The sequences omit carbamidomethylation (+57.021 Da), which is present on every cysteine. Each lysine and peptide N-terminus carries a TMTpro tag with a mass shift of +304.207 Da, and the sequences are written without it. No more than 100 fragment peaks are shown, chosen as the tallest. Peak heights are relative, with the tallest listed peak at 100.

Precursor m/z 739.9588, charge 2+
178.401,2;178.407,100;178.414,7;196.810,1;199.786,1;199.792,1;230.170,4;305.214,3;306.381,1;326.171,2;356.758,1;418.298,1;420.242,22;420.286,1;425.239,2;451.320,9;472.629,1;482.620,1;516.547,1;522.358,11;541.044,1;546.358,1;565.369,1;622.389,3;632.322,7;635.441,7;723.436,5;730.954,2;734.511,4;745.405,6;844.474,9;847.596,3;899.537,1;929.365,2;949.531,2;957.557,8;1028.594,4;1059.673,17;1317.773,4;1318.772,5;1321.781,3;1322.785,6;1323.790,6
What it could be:
* DPN[+0.9840]IVIAK - 0.95
Modified residues: deamidation on N3; Molecular formula: C55[13C]14H117N11[15N]4O19; Calculated monoisotopic mass: 1477.9001 Da; Matched intensity: 42%; From protein: Protein disulfide-isomerase A3 (PDIA3, P30101); Protein positions: 426-433; Protein's organism: Homo sapiens; Neutral mass: 1477.903 Da; Order not shown by the fragments: P2-N3
Peak labels:
mz,ion
305.214,tag ion
326.171,internal PN[+0.9840]I
420.242,b1
425.239,internal PN[+0.9840]IV
451.320,y1
522.358,y2
632.322,b3
635.441,y3
730.954,p-H2O^2+
734.511,y4
745.405,b4
844.474,b5
847.596,y5
957.557,b6
1028.594,b7
1059.673,y7

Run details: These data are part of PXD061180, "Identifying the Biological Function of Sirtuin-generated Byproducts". The specimen is from Homo sapiens. Conditions of this sample: strain: HCT116; material: cell lysate; extract: soluble fraction after 48-58 °C heat gradient; multiplexed treatments: water control, O-acetyl-ADP-ribose, ADP-ribose, nicotinamide, NAD, AMP (1 mM each). The digest was prepared with trypsin. Run on Orbitrap Fusion Lumos, fragmented with HCD.